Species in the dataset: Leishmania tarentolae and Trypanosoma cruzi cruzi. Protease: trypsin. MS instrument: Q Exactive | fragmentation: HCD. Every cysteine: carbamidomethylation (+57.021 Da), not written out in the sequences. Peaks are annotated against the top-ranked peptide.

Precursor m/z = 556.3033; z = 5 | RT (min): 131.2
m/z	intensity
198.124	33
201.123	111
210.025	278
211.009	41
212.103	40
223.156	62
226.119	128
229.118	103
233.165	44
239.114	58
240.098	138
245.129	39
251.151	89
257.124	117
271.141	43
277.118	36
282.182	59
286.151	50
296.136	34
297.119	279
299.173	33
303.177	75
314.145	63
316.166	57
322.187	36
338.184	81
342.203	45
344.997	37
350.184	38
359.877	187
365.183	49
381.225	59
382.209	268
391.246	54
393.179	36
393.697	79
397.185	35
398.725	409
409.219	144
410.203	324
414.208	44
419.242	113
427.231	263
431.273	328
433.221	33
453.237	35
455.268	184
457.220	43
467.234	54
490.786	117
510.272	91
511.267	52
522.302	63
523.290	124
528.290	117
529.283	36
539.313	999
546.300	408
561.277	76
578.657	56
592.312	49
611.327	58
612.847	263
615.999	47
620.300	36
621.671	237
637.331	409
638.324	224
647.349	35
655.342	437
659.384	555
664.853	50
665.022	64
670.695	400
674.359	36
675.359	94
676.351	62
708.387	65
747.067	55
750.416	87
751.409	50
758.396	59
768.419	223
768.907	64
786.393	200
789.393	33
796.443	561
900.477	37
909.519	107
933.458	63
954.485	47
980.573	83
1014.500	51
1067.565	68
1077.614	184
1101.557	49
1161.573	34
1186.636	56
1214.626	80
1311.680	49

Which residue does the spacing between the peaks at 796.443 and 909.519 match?
Subtraction gives 113.076, which matches the residue mass of leucine or isoleucine (L/I) (113.084).

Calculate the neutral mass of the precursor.
2776.480 Da; that is (m/z − 1.00728) times 5.

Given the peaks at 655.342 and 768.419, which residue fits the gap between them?
Subtraction gives 113.077, which matches the residue mass of leucine or isoleucine (L/I) (113.084).

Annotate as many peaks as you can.
303.177: y3 +AGR, 431.273: y4 +K, 546.300: y5 +D, 659.384: y6 +I, 796.443: y7 +H, 398.725: y7++, 909.519: y8 +I, 455.268: y8++, 980.573: y9 +A, 490.786: y9++, 1077.614: y10 +P, 539.313: y10++, 359.877: y10+++, 612.847: y11++ +F, 578.657: y15+++, 621.671: y16+++ +E, 670.695: y17+++ +F, 708.387: y18+++ +L, 257.124: b2 +QQ, 314.145: b3 +G, 427.231: b4 +L, 655.342: b6 +LD, 768.419: b7 +L, 664.853: b11++, 528.290: y5-H2O, 239.114: b2-H2O, 240.098: b2-NH3, 296.136: b3-H2O, 297.119: b3-NH3, 409.219: b4-H2O, 410.203: b4-NH3, 522.302: b5-H2O, 523.290: b5-NH3, 637.331: b6-H2O, 750.416: b7-H2O, 592.312: b10-NH3++, 1311.680: b11-NH3, 286.151: a3, 198.124: int QP-CO, 201.123: int LD-CO, 223.156: int IH-CO, 226.119: int QP, 229.118: int LD, 245.129: int FP, 251.151: int IH, 277.118: int FE, 282.182: int PAI, 299.173: int QGL, 316.166: int FPA, 322.187: int AIH, 342.203: int LLD, 414.208: int ERQ, 419.242: int PAIH, 433.221: int FER, 561.277: int FERQ, 647.349: int PAIHID

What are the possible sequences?
QQGLLDLFERQPQFPAIHIDKAGR (prob. 99%)